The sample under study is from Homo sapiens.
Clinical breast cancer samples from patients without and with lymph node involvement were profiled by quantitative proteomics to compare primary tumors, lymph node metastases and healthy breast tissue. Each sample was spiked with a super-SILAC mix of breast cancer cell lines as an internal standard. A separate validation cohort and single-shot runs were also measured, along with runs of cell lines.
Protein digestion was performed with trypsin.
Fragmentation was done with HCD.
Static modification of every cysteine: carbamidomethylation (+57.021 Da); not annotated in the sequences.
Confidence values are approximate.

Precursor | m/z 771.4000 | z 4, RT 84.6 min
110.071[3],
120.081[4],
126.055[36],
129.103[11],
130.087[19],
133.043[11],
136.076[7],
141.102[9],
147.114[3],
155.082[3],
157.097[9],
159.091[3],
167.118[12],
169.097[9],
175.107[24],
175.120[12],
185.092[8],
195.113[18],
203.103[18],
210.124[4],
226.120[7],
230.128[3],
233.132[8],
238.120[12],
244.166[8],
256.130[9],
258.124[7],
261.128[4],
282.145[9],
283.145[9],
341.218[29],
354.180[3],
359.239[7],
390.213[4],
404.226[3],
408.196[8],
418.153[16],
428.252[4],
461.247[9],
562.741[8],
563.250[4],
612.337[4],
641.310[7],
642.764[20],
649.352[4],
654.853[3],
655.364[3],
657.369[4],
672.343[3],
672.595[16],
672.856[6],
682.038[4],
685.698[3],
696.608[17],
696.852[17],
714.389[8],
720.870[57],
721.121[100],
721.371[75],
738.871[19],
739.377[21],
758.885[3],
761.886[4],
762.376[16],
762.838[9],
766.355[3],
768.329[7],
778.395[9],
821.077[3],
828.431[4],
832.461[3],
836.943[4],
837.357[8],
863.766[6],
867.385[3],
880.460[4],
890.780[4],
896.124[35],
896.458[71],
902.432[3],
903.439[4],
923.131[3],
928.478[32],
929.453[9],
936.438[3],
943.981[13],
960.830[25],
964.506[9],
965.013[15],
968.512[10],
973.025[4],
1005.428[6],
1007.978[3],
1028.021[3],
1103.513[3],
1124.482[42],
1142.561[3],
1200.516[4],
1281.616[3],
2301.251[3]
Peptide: TTPPPGAQCEVPASPQRPSRPGALPEQTR
Match probability: 90%
Mods: only the fixed ones
Chemical formula: C130H212N42O43S
Calculated mass: 3081.5414 Da
Precursor mass error: +9.6 ppm
Protein match: Polyadenylate-binding protein-interacting protein 1 (PAIP1, Q9H074)
Observed mass: 3081.571 Da
Residues whose order the peaks leave open: G6-A7, C9-E10, P12-R17, S19-R20, P21-E26, Q27-T28
Identified fragments: imm. C(cam) = 133.043; a2 = 175.107; y1 = 175.120; b2-H2O = 185.092; b2 = 203.103; b3-H2O = 282.145; y3 = 404.226; y12²⁺ = 654.853; y19³⁺ = 682.038; y26⁴⁺ = 696.608; y26⁴⁺ M+1 = 696.852; y27⁴⁺ = 720.870; y27⁴⁺ M+1 = 721.121; y27⁴⁺ M+2 = 721.371; y21³⁺ = 778.395; y22³⁺ = 821.077; y15-NH3²⁺ = 836.943; y24³⁺ = 863.766; y16-NH3²⁺ = 880.460; y25³⁺ = 896.124; y25³⁺ M+1 = 896.458; y26³⁺ = 928.478; b18²⁺ = 936.438; y27³⁺ = 960.830; y18-NH3²⁺ = 964.506; y18-NH3²⁺ M+1 = 965.013; y9 = 968.512; y18²⁺ = 973.025